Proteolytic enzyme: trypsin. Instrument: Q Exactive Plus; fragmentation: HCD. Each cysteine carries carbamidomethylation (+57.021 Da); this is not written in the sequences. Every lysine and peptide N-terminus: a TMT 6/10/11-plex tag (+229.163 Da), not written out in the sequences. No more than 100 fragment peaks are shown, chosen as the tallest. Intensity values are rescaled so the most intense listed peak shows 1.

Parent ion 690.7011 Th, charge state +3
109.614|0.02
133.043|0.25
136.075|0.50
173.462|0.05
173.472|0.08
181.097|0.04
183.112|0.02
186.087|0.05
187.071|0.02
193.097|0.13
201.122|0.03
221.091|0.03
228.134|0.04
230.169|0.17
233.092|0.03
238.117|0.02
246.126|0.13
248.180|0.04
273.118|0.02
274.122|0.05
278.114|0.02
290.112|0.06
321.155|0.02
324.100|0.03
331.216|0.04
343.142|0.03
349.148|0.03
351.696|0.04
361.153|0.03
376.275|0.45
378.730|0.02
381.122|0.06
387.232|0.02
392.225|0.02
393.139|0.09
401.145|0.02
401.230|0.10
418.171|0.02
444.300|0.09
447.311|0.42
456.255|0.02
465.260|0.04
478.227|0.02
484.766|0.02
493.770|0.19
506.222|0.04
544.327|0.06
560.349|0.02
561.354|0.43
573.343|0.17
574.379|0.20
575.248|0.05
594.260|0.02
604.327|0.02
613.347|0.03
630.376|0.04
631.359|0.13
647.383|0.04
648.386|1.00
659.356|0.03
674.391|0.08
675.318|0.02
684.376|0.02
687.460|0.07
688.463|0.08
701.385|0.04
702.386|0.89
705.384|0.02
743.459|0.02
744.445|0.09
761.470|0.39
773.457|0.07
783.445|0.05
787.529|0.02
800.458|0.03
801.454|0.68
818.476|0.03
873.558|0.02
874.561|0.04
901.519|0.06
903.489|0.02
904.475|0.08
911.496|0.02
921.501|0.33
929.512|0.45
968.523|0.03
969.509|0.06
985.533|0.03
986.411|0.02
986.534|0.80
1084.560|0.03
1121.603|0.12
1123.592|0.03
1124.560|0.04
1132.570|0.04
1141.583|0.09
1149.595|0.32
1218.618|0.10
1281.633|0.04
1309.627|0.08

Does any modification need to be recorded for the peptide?
None to report.

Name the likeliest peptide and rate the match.
TIEEVQGYCLSNAK - near certain

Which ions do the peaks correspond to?
y(4) = 648.386, b(4) = 702.386, b(7) = 986.534, b(5) = 801.454, imm Y = 136.075, y(1) = 376.275, b(6) = 929.512, y(3) = 561.354, y(2) = 447.311, y(5) = 761.470, y(6) = 921.501, b(8) = 1149.595, imm C(cam) = 133.043, intact tag = 230.169, b(3) = 573.343, internal-CL-CO = 246.126, internal-GY-CO = 193.097, y(4)-NH3 = 631.359, a(8) = 1121.603, b(2) = 444.300, y(8) = 1141.583, y(5)-NH3 = 744.445, y(6)-NH3 = 904.475, a(4) = 674.391, b(9) = 1309.627, a(5) = 773.457, y(3)-NH3 = 544.327, internal-GYC = 381.122, a(6) = 901.519, b(7)-NH3 = 969.509, internal-QG = 186.087, b(5)-H2O = 783.445, internal-CL = 274.122, b(1) = 331.216, internal-VQ = 228.134, y(4)-H2O = 630.376, b(8)-NH3 = 1132.570, a(9) = 1281.633, y(8)-NH3 = 1124.560, y(7) = 1084.560, b(7)-H2O = 968.523, internal-CLS = 361.153, internal-YC = 324.100, internal-QGY = 349.148, internal-CLS-H2O = 343.142, internal-LS = 201.122, internal-GY = 221.091, b(4)-H2O = 684.376, b(6)-H2O = 911.496, y(5)-H2O = 743.459, y(6)-H2O = 903.489, internal-LS-H2O = 183.112, internal-SNA = 273.118

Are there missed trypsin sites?
Missed sites: 0.